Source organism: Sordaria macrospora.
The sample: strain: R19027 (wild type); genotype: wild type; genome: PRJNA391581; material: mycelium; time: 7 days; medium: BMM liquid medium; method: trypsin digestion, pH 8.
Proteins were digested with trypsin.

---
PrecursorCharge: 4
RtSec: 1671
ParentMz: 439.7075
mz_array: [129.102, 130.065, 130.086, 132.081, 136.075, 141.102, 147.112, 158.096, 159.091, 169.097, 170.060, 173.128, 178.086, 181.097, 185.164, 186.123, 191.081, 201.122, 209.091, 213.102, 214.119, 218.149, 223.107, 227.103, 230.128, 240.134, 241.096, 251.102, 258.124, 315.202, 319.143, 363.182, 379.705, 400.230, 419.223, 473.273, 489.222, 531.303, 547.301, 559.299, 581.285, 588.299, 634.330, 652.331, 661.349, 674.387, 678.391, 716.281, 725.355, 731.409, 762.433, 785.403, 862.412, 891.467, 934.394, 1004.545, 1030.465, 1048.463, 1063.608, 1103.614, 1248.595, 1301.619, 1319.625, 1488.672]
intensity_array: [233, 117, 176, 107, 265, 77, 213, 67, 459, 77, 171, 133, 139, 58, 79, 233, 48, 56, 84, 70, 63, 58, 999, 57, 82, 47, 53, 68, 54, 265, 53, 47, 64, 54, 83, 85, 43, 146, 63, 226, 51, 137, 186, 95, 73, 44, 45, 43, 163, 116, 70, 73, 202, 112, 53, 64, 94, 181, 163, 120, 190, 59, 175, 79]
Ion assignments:
147.112	y1 +K
218.149	y2 +A
315.202	y3 +P
473.273	y5 +SA
588.299	y6 +D
725.355	y7 +H
363.182	y7^2
862.412	y8 +H
489.222	y9^2 +D
581.285	y11^2 +LA
1248.595	y12 +S
1319.625	y13 +A
251.102	b2 +SY
129.102	y1-18
130.086	y1-17
201.122	y2-17
1030.465	y10-18
1301.619	y13-18
1488.672	y14-17
223.107	a2
141.102	internal-AP-28
169.097	internal-AP
230.128	internal-WA-28
240.134	internal-APA
258.124	internal-WA
136.075	Y immonium
159.091	W immonium
Putative peptide: SYWASLADHHDSAPAK
How sure: 99%
Calculated monoisotopic mass: 1754.8012 Da | Error: -0.2 ppm | Share of listed intensity explained: 55% | Protein match: glutathione-specific gamma-glutamylcyclotransferase (SMACR_04281, A0A8S9A1N4) | Residues: 39-54 | Neutral mass: 1754.801 Da | Order taken from the database: S1-Y2, L6-A7, S12-A13